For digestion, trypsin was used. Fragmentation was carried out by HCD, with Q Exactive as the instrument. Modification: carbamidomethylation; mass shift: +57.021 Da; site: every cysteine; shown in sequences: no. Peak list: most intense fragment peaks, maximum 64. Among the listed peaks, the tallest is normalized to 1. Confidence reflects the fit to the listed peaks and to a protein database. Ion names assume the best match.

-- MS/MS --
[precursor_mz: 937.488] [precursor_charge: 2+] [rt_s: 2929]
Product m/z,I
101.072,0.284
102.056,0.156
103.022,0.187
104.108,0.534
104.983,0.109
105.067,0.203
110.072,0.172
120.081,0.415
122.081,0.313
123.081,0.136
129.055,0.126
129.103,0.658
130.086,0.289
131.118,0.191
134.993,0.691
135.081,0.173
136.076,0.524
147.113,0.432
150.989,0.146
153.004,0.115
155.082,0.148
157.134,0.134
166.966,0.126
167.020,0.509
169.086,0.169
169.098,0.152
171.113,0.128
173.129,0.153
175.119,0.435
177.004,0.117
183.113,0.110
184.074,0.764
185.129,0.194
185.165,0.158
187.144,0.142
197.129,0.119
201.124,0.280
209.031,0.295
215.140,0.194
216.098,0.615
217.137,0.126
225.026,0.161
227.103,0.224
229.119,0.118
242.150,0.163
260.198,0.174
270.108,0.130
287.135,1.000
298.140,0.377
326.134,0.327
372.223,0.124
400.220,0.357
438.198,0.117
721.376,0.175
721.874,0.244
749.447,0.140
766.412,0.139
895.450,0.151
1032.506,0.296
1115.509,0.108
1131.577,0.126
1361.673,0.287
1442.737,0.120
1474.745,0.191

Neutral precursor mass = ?
1872.961 Da, which is the difference m/z − 1.00728 multiplied by 2.

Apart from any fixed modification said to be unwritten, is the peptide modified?
Nope.

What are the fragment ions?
{"immonium Q": 101.072, "immonium E": 102.056, "immonium H": 110.072, "y1-H2O": 129.103, "y1-NH3": 130.086, "immonium Y": 136.076, "y1": 147.113, "b2": 216.098, "y2": 260.198, "b3-NH3": 270.108, "b3": 287.135, "a4": 372.223, "b4": 400.220, "y7": 766.412, "y8": 895.450, "y9": 1032.506, "y10": 1131.577, "y12": 1361.673, "y13": 1474.745}

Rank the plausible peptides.
SQALLTEVHEAANSYLK
Probability: 0.99
Runners-up: nothing close

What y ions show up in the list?
y1, y2, y7, y8, y9, y10, y12 and y13.

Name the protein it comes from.
ATP synthase subunit d, mitochondrial (A0A1I8H8U1), residues 107 to 123.

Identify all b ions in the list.
b2, b3 and b4.